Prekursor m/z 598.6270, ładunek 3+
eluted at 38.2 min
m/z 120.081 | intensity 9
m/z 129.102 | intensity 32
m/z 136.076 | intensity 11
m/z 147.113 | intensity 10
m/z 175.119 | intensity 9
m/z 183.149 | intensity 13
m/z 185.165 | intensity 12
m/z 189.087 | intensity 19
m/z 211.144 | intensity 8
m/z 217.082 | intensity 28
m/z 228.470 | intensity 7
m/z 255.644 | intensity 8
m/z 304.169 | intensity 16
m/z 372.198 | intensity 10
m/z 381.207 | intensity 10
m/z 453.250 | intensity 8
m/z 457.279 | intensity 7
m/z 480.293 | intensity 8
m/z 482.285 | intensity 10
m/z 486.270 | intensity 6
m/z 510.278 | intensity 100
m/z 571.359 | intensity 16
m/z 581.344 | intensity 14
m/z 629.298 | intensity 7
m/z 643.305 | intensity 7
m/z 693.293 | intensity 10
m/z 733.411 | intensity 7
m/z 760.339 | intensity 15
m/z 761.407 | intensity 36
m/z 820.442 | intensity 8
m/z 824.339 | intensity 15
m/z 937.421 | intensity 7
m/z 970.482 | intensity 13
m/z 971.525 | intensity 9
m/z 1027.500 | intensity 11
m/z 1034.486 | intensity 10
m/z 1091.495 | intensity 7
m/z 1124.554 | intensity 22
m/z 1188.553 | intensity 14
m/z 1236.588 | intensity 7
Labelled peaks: 129.10 (y1-H2O), 147.11 (y1), 189.09 (a2), 217.08 (b2), 760.34 (b7), 820.44 (y7), 1236.59 (y11)
Interpretation: SEVIEDSDVETVSEKK (0.90)
PTMs: none
Calculated monoisotopic mass: 1792.8578 Da
Error: +0.8 ppm
Explained intensity: 21%
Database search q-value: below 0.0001
Organism: Homo sapiens
Neutral mass: 1792.859 Da
Order taken from the database: S1-E2, V3-E5, D6-S7, D8-V9, E10-K15

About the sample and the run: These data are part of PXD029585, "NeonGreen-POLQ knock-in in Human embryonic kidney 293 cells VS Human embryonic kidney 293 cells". Derived from Homo sapiens. Enzyme: trypsin. Note that the data were acquired on Orbitrap Exploris 480 with HCD fragmentation.